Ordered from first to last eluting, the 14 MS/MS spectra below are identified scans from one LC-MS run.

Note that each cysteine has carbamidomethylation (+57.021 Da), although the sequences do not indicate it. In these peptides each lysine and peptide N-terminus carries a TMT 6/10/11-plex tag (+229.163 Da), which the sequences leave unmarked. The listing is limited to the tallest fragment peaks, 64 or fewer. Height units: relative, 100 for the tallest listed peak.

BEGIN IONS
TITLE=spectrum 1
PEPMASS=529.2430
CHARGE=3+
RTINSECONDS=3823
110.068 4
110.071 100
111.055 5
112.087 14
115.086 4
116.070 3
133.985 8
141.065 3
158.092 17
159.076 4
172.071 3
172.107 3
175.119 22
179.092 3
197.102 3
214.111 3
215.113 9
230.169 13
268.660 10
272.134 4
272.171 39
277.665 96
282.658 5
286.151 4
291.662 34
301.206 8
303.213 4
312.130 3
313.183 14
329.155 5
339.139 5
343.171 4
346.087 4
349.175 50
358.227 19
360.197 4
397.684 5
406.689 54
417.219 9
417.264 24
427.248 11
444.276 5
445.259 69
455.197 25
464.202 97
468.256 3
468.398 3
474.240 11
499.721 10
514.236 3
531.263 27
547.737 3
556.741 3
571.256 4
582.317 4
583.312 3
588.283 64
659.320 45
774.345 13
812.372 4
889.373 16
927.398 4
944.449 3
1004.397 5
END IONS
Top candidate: AGSHDDDAGGGGGAGR
Match probability: 99%
Close rivals: none close
Fragment ions:
175.119	y1+
360.197	y4+
417.219	y5+
474.240	y6+
531.263	y7+
588.283	y8+
659.320	y9+
774.345	y10+
889.373	y11+
1004.397	y12+
301.206	b1+
358.227	b2+
445.259	b3+
582.317	b4+
291.662	b4++
349.175	b5++
812.372	b6+
406.689	b6++
927.398	b7+
464.202	b7++
499.721	b8++
556.741	b10++
158.092	y1-NH3+
215.113	y2-NH3+
286.151	y3-NH3+
343.171	y4-NH3+
514.236	y7-NH3+
571.256	y8-NH3+
427.248	b3-H2O+
282.658	b4-H2O++
397.684	b6-H2O++
455.197	b7-H2O++
547.737	b10-H2O++
417.264	a3+
172.071	int. GGG
346.087	int. DDD
110.071	imm H
112.087	imm R-NH3
230.169	intact tag

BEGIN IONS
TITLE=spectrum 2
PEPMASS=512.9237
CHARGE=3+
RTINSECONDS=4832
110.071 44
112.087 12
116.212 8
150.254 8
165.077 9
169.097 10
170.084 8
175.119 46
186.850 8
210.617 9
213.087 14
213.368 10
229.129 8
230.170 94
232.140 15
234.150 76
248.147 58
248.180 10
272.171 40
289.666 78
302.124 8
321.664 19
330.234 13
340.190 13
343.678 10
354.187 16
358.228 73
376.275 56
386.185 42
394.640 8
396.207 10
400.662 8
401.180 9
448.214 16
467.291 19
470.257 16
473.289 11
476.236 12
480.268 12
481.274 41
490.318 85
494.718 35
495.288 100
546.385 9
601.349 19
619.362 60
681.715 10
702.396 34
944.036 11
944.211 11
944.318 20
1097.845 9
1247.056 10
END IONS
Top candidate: QHM[Oxidation]EM[Oxidation]ENK
Match probability: 99%
Close rivals: none close
Fragment ions:
376.275	y1+
490.318	y2+
619.362	y3+
358.228	b1+
495.288	b2+
248.147	b2++
321.664	b3++
386.185	b4++
473.289	y2-NH3+
601.349	y3-H2O+
702.396	y4-CH4SO+
330.234	a1+
467.291	a2+
110.071	imm H
230.170	intact tag

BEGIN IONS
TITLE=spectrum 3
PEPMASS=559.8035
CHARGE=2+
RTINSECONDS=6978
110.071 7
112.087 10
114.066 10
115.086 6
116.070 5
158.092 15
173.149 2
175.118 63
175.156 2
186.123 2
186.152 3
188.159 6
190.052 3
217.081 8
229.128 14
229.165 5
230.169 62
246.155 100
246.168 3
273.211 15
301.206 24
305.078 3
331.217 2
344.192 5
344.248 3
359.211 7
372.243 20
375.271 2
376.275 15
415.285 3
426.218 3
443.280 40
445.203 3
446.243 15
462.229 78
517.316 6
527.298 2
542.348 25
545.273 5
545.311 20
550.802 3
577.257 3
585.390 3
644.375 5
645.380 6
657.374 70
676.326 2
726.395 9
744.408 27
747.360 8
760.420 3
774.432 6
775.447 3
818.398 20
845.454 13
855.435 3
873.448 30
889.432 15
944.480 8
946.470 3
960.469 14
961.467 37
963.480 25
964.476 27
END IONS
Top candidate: AAAVDSEAR
Match probability: 99%
Close rivals: none close
Fragment ions:
175.118	y1+
246.155	y2+
462.229	y4+
577.257	y5+
676.326	y6+
747.360	y7+
818.398	y8+
301.206	b1+
372.243	b2+
443.280	b3+
542.348	b4+
657.374	b5+
744.408	b6+
873.448	b7+
944.480	b8+
158.092	y1-NH3+
229.128	y2-NH3+
445.203	y4-NH3+
726.395	b6-H2O+
855.435	b7-H2O+
273.211	a1+
344.248	a2+
415.285	a3+
845.454	a7+
550.802	prec-H2O++
217.081	int. SE
112.087	imm R-NH3
230.169	intact tag

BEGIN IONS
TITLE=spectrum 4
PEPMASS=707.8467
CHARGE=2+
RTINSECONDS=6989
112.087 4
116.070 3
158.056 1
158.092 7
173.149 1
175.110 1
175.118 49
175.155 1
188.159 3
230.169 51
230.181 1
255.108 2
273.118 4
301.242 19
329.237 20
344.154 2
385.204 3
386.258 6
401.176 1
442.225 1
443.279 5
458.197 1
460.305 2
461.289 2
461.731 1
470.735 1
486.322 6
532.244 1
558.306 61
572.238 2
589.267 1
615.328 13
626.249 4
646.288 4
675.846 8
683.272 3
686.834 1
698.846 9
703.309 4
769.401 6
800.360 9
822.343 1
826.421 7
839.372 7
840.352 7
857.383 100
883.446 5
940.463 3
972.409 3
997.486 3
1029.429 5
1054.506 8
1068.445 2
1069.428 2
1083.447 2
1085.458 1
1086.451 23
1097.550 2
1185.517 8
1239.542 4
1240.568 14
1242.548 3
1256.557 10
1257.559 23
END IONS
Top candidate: VGGDGPGGGGGGADR
Match probability: 99%
Close rivals: none close
Fragment ions:
175.118	y1+
532.244	y6+
589.267	y7+
646.288	y8+
703.309	y9+
800.360	y10+
857.383	y11+
972.409	y12+
1029.429	y13+
1086.451	y14+
329.237	b1+
386.258	b2+
443.279	b3+
558.306	b4+
615.328	b5+
769.401	b7+
826.421	b8+
883.446	b9+
940.463	b10+
997.486	b11+
1054.506	b12+
1240.568	b14+
158.092	y1-NH3+
273.118	y2-NH3+
344.154	y3-NH3+
401.176	y4-NH3+
458.197	y5-NH3+
572.238	y7-NH3+
839.372	y11-H2O+
840.352	y11-NH3+
1068.445	y14-H2O+
1069.428	y14-NH3+
301.242	a1+
698.846	prec-H2O++
112.087	imm R-NH3
230.169	intact tag

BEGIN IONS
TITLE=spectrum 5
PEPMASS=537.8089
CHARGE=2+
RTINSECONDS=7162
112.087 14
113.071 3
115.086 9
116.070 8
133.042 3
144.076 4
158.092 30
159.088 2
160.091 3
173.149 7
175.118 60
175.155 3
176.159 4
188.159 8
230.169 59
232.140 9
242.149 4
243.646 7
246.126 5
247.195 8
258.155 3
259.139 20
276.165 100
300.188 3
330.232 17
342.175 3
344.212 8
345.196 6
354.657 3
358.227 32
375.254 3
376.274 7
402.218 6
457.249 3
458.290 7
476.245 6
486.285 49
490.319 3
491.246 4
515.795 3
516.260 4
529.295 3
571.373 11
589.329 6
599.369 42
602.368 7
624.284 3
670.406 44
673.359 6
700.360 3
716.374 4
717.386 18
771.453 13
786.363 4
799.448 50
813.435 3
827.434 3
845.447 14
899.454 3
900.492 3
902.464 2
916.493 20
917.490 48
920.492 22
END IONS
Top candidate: QQLAETR
Match probability: 99%
Close rivals: none close
Fragment ions:
175.118	y1+
276.165	y2+
476.245	y4+
589.329	y5+
717.386	y6+
358.227	b1+
486.285	b2+
599.369	b3+
670.406	b4+
799.448	b5+
900.492	b6+
158.092	y1-NH3+
258.155	y2-H2O+
259.139	y2-NH3+
700.360	y6-NH3+
330.232	a1+
458.290	a2+
571.373	a3+
771.453	a5+
529.295	prec-NH3++
242.149	int. QL
112.087	imm R-NH3
230.169	intact tag

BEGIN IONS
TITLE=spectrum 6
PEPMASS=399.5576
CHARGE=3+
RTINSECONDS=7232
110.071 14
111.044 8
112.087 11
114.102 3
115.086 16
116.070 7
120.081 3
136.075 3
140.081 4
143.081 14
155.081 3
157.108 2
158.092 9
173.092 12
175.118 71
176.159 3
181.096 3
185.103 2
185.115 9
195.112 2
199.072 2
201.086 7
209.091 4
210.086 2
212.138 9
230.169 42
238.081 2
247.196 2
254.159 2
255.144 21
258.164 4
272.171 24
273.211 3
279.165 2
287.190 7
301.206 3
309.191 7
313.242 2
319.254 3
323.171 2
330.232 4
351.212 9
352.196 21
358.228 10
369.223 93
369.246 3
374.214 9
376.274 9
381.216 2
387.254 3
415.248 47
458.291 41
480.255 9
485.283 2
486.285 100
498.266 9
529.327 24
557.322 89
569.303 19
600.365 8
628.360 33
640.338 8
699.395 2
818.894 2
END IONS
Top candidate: GAGAAAAEPPR
Match probability: 99%
Close rivals: none close
Fragment ions:
175.118	y1+
272.171	y2+
369.223	y3+
185.115	y3++
498.266	y4+
569.303	y5+
640.338	y6+
287.190	b1+
358.228	b2+
415.248	b3+
486.285	b4+
557.322	b5+
628.360	b6+
699.395	b7+
157.108	y1-H2O+
158.092	y1-NH3+
254.159	y2-H2O+
255.144	y2-NH3+
351.212	y3-H2O+
352.196	y3-NH3+
480.255	y4-H2O+
330.232	a2+
387.254	a3+
458.291	a4+
529.327	a5+
600.365	a6+
115.086	int. AA-CO
143.081	int. AA
173.092	int. AE-CO
195.112	int. PP
201.086	int. AE
112.087	imm R-NH3
230.169	intact tag

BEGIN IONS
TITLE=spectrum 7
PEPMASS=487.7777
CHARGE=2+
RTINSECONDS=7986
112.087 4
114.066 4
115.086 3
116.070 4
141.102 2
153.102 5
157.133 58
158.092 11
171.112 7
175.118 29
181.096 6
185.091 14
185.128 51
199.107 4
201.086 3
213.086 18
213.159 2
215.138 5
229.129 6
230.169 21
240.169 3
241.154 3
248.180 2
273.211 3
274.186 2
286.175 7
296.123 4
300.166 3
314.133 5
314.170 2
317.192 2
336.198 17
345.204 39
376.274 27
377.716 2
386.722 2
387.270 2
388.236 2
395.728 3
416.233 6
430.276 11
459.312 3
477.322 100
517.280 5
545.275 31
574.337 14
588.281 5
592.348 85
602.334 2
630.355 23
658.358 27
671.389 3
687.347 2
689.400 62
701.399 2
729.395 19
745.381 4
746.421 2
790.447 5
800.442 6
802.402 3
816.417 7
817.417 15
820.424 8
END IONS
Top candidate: DAELAAR
Match probability: 98%
Close rivals: none close
Fragment ions:
175.118	y1+
317.192	y3+
430.276	y4+
630.355	y6+
416.233	b2+
545.275	b3+
658.358	b4+
729.395	b5+
158.092	y1-NH3+
229.129	y2-NH3+
300.166	y3-NH3+
388.236	a2+
517.280	a3+
701.399	a5+
314.170	int. AEL
112.087	imm R-NH3
230.169	intact tag

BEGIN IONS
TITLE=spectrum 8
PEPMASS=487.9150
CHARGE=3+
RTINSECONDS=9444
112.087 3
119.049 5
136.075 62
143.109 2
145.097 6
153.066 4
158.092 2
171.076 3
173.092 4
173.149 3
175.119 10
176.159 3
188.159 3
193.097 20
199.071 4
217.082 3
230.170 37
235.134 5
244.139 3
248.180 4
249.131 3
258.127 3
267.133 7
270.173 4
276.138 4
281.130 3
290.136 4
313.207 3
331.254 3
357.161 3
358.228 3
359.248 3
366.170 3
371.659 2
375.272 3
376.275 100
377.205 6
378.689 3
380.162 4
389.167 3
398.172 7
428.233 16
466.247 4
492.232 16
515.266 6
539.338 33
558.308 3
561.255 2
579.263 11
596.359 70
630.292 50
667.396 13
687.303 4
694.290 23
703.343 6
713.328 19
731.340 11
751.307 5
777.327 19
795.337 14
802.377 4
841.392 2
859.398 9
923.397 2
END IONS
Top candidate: M[Oxidation]DSDTAGYK
Match probability: 99%
Close rivals: none close
Fragment ions:
376.275	y1+
539.338	y2+
270.173	y2++
596.359	y3+
667.396	y4+
377.205	b1+
492.232	b2+
579.263	b3+
694.290	b4+
795.337	b5+
923.397	b7+
359.248	y1-NH3+
428.233	b2-CH4SO+
515.266	b3-CH4SO+
561.255	b3-H2O+
630.292	b4-CH4SO+
731.340	b5-CH4SO+
777.327	b5-H2O+
802.377	b6-CH4SO+
859.398	b7-CH4SO+
145.097	int. TA-CO
173.092	int. TA
199.071	int. DT-H2O
217.082	int. DT
136.075	imm Y
230.170	intact tag

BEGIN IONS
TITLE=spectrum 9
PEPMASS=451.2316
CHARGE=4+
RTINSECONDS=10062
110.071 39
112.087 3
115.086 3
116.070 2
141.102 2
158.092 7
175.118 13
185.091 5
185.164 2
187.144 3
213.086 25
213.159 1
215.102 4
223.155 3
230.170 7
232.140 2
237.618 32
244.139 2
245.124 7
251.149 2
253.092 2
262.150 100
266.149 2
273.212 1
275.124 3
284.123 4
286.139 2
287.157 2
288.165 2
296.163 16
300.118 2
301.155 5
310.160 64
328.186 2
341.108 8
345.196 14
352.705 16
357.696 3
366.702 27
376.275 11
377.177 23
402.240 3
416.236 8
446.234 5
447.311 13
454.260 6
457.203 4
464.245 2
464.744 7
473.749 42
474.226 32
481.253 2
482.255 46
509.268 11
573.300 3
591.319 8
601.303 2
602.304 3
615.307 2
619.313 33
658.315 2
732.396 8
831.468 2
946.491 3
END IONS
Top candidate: DHHIVDAPDVPDSR
Match probability: 99%
Close rivals: none close
Fragment ions:
175.118	y1+
262.150	y2+
377.177	y3+
474.226	y4+
237.618	y4++
573.300	y5+
345.196	b1+
482.255	b2+
619.313	b3+
310.160	b3++
732.396	b4+
366.702	b4++
831.468	b5+
416.236	b5++
946.491	b6+
473.749	b6++
509.268	b7++
615.307	b9++
158.092	y1-NH3+
244.139	y2-H2O+
245.124	y2-NH3+
457.203	y4-NH3+
464.245	b2-H2O+
601.303	b3-H2O+
301.155	b3-H2O++
357.696	b4-H2O++
464.744	b6-H2O++
454.260	a2+
591.319	a3+
185.091	int. PD-CO
185.164	int. IV-CO
213.086	int. PD
213.159	int. IV
215.102	int. VD
223.155	int. HI-CO
251.149	int. HI
275.124	int. HH
284.123	int. DAP
286.139	int. VDA
300.118	int. PDS
328.186	int. IVD
110.071	imm H
112.087	imm R-NH3
230.170	intact tag

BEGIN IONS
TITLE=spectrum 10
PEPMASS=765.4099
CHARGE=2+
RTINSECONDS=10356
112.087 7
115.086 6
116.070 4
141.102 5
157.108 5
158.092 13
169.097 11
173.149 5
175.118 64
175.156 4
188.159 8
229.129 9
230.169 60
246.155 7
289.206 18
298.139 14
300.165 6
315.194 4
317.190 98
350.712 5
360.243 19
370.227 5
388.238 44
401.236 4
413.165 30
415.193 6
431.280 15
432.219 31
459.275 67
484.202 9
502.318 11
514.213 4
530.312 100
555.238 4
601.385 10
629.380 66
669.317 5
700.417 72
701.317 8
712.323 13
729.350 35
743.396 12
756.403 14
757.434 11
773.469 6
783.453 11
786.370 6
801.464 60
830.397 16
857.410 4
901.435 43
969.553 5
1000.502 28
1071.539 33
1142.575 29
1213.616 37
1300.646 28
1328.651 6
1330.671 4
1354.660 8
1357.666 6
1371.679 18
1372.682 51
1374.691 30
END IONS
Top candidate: SAAAVATPAEDAAR
Match probability: 99%
Close rivals: none close
Fragment ions:
175.118	y1+
246.155	y2+
317.190	y3+
432.219	y4+
729.350	y7+
830.397	y8+
901.435	y9+
1000.502	y10+
1071.539	y11+
1142.575	y12+
388.238	b2+
459.275	b3+
530.312	b4+
629.380	b5+
700.417	b6+
801.464	b7+
969.553	b9+
1213.616	b11+
157.108	y1-H2O+
158.092	y1-NH3+
229.129	y2-NH3+
300.165	y3-NH3+
415.193	y4-NH3+
712.323	y7-NH3+
370.227	b2-H2O+
783.453	b7-H2O+
289.206	a1+
360.243	a2+
431.280	a3+
502.318	a4+
601.385	a5+
773.469	a7+
756.403	prec-H2O++
141.102	int. PA-CO
169.097	int. PA
298.139	int. PAE
413.165	int. PAED
484.202	int. PAEDA
555.238	int. PAEDAA
112.087	imm R-NH3
230.169	intact tag

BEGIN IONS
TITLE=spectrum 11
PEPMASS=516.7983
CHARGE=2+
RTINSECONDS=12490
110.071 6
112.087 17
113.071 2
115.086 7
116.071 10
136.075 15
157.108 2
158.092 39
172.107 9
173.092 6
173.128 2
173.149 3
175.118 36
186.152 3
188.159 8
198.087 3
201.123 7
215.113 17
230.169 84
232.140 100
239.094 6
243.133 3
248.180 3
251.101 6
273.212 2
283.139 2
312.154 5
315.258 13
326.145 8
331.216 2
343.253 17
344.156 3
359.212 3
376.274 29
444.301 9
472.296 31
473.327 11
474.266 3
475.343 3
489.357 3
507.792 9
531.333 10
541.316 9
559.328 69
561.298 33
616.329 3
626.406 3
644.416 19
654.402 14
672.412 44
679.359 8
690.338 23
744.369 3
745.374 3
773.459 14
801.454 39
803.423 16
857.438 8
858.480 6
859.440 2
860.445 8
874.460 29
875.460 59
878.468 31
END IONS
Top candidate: LESLEGR
Match probability: 99%
Close rivals: none close
Fragment ions:
175.118	y1+
232.140	y2+
474.266	y4+
561.298	y5+
690.338	y6+
343.253	b1+
472.296	b2+
559.328	b3+
672.412	b4+
801.454	b5+
858.480	b6+
157.108	y1-H2O+
158.092	y1-NH3+
215.113	y2-NH3+
344.156	y3-NH3+
541.316	b3-H2O+
654.402	b4-H2O+
315.258	a1+
444.301	a2+
531.333	a3+
644.416	a4+
773.459	a5+
507.792	prec-H2O++
173.128	int. SL-CO
201.123	int. SL
243.133	int. LE
112.087	imm R-NH3
230.169	intact tag

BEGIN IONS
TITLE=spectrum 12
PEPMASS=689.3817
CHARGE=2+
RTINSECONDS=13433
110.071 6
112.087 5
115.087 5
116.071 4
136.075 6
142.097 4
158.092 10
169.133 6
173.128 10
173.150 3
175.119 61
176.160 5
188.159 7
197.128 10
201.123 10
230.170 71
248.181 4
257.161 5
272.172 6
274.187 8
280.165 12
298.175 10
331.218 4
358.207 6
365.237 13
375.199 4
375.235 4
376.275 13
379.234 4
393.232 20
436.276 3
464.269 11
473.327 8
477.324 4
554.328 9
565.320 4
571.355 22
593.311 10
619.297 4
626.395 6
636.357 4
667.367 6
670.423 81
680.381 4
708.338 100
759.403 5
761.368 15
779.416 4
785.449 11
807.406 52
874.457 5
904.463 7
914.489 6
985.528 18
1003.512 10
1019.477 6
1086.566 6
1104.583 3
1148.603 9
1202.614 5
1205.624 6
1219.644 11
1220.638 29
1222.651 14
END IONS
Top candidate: YAEDVPVTVR
Match probability: 99%
Close rivals: none close
Fragment ions:
175.119	y1+
274.187	y2+
375.235	y3+
571.355	y5+
670.423	y6+
785.449	y7+
914.489	y8+
985.528	y9+
393.232	b1+
464.269	b2+
593.311	b3+
708.338	b4+
807.406	b5+
904.463	b6+
1104.583	b8+
158.092	y1-NH3+
257.161	y2-NH3+
358.207	y3-NH3+
554.328	y5-NH3+
1086.566	b8-H2O+
365.237	a1+
436.276	a2+
565.320	a3+
779.416	a5+
680.381	prec-H2O++
169.133	int. VP-CO
173.128	int. VT-CO
197.128	int. VP
201.123	int. VT
280.165	int. PVT-H2O
298.175	int. PVT
112.087	imm R-NH3
136.075	imm Y
230.170	intact tag
Probably co-isolated: EMEAALEAER, 2+, precursor 689.35. Ions: y3+ 375.199, b3+ 619.297, b5+ 761.368, b6+ 874.457, y9+ 1019.477

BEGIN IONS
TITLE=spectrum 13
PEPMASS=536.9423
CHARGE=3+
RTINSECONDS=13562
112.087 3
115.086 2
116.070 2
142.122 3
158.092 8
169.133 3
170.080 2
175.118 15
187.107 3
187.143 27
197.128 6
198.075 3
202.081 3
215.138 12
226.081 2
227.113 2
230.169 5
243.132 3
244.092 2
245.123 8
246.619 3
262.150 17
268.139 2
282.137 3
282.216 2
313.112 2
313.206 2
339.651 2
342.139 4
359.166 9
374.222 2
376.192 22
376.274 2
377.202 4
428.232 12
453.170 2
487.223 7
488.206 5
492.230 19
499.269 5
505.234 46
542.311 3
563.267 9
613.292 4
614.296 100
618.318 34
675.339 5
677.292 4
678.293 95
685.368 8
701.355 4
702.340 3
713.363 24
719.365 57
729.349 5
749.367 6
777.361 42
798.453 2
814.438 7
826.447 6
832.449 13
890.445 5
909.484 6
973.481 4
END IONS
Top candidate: M[Oxidation]DADVLTIENSR
Match probability: 99%
Close rivals: none close
Fragment ions:
175.118	y1+
262.150	y2+
376.192	y3+
505.234	y4+
618.318	y5+
719.365	y6+
832.449	y7+
377.202	b1+
492.230	b2+
563.267	b3+
678.293	b4+
777.361	b5+
890.445	b6+
158.092	y1-NH3+
245.123	y2-NH3+
359.166	y3-NH3+
487.223	y4-H2O+
488.206	y4-NH3+
701.355	y6-H2O+
702.340	y6-NH3+
814.438	y7-H2O+
428.232	b2-CH4SO+
499.269	b3-CH4SO+
614.296	b4-CH4SO+
713.363	b5-CH4SO+
826.447	b6-CH4SO+
973.481	b7-H2O+
749.367	a5+
187.143	int. LT-CO
197.128	int. LT-H2O
202.081	int. NS
215.138	int. LT
226.081	int. EN-H2O
243.132	int. IE
244.092	int. EN
112.087	imm R-NH3
230.169	intact tag

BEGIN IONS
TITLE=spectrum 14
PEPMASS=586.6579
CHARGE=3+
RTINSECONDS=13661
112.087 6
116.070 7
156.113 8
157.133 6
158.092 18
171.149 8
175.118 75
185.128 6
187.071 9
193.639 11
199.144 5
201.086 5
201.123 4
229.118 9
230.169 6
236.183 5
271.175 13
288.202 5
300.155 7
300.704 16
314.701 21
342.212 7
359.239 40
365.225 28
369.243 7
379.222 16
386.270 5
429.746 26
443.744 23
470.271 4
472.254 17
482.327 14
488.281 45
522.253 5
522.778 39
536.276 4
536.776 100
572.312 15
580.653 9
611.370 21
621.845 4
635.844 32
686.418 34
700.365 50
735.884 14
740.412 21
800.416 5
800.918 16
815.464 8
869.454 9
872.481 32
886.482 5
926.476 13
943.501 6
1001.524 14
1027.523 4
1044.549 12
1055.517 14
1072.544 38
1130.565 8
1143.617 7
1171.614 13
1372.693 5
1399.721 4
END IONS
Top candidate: RLEEEGEVVEALR
Match probability: 99%
Close rivals: none close
Fragment ions:
175.118	y1+
288.202	y2+
359.239	y3+
488.281	y4+
686.418	y6+
815.464	y7+
872.481	y8+
1001.524	y9+
1130.565	y10+
1372.693	y12+
386.270	b1+
193.639	b1++
314.701	b3++
379.222	b4++
886.482	b5+
443.744	b5++
943.501	b6+
472.254	b6++
1072.544	b7+
536.776	b7++
1171.614	b8+
635.844	b9++
1399.721	b10+
700.365	b10++
735.884	b11++
158.092	y1-NH3+
271.175	y2-NH3+
342.212	y3-NH3+
470.271	y4-H2O+
482.327	b2-NH3+
611.370	b3-NH3+
740.412	b4-NH3+
869.454	b5-NH3+
926.476	b6-NH3+
1055.517	b7-NH3+
1044.549	a7+
1143.617	a8+
580.653	prec-H2O+++
157.133	int. AL-CO
171.149	int. VV-CO
185.128	int. AL
187.071	int. EG
199.144	int. VV
201.086	int. EA
201.123	int. EV-CO
229.118	int. EV
300.155	int. VEA
112.087	imm R-NH3
230.169	intact tag

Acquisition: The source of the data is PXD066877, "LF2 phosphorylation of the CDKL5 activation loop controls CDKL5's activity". This sample is of Chlamydomonas reinhardtii origin. Experimental condition: method: TMT 6-plex, Q Exactive Plus. The proteins had been digested by trypsin. Precursors were fragmented using HCD.